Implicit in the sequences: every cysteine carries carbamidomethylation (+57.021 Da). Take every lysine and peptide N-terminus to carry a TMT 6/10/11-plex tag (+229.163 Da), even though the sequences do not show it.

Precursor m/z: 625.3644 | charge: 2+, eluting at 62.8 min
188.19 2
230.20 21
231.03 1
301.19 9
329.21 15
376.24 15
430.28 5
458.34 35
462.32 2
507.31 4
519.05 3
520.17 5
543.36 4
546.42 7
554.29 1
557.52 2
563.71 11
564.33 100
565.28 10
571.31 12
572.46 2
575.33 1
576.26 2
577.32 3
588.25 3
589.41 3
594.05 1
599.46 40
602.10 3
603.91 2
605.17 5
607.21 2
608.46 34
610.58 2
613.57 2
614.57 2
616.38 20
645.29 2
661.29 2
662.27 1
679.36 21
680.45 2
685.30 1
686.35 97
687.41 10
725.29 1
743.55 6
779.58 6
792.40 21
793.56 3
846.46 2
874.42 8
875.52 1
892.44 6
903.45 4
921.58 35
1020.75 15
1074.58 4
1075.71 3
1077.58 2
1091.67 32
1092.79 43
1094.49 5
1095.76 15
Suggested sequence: VEIDGMK 99%
Modifications: only the fixed ones
Molecular formula: C49[13C]8H98N10[15N]2O16S
Explained intensity: 60%
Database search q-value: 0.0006
Neutral mass: 1248.714 Da
Peptide ends: one end was not made by the enzyme
Peaks accounted for:
564.33  y3
686.35  b4
458.34  b2
921.58  y6
792.40  y5
679.36  y4
616.38  p-18(2+)
329.21  b1
376.24  y1
571.31  b3
565.28  y3 isotope
687.41  b4 isotope
301.19  a1
874.42  b6
546.42  y3-18
430.28  a2
903.45  y6-18
543.36  a3
507.31  y2
793.56  y5 isotope
846.46  a6
661.29  y4-18
680.45  y4 isotope
572.46  b3 isotope
875.52  b6 isotope

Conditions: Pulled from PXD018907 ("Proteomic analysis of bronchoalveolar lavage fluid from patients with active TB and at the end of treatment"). The sample comes from Homo sapiens. Experimental condition: material: bronchoalveolar lavage fluid supernatant; mixed groups: active TB pretreatment and end of treatment in one TMT set; extract: albumin and IgG depleted, C18 StageTip fractionated peptides; fraction: fraction 3. Proteins were cut into peptides with trypsin. Instrument: Orbitrap Fusion Lumos (fragmentation by CID). Fragment m/z values are accurate only to about 0.5.